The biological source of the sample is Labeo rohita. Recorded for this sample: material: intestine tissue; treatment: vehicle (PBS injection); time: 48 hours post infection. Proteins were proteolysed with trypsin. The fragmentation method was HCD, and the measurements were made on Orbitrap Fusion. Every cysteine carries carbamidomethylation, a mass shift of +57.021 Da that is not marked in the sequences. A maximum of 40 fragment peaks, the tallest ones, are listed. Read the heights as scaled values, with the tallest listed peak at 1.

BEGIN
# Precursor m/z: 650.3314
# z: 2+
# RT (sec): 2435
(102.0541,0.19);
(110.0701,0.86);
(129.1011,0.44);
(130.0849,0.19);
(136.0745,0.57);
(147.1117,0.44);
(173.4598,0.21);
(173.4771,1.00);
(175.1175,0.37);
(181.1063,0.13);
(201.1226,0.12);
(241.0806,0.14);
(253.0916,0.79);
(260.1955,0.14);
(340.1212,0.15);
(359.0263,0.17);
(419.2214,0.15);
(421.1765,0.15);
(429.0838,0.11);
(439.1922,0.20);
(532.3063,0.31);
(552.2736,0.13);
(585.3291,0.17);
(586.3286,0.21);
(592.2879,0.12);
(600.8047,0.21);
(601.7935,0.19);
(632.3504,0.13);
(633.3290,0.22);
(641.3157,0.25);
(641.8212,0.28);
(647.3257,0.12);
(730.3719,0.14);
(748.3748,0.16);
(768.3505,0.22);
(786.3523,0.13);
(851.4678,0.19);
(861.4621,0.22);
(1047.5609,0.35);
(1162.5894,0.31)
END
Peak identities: {"y1 +K": 147.1117, "y4 +GNT": 419.2214, "y5 +L": 532.3063, "y6 +D": 647.3257, "y7 +T": 748.3748, "y8 +I": 861.4621, "y10 +SV": 1047.5609, "y11 +D": 1162.5894, "b2 +HD": 253.0916, "b3 +S": 340.1212, "b4 +V": 439.1922, "b5 +I": 552.2736, "b7 +TD": 768.3505, "y1-H2O": 129.1011, "y1-NH3": 130.0849, "y7-H2O": 730.3719, "b4-H2O": 421.1765, "precursor-H2O(2+)": 641.3157, "precursor-NH3(2+)": 641.8212, "Imm-H": 110.0701}
Candidates: {"HDSVITDLGNTK": 0.99}
Modified residues: none
Theoretical neutral mass: 1298.6466 Da
Mass error: +1.2 ppm
Cleavages seen: 9 of 11
Protein: EMILIN-1 (H4Q32_010834, A0ABQ8LU59)
Measured neutral mass: 1298.648 Da
Order not fixed by the main ion series: G9-T11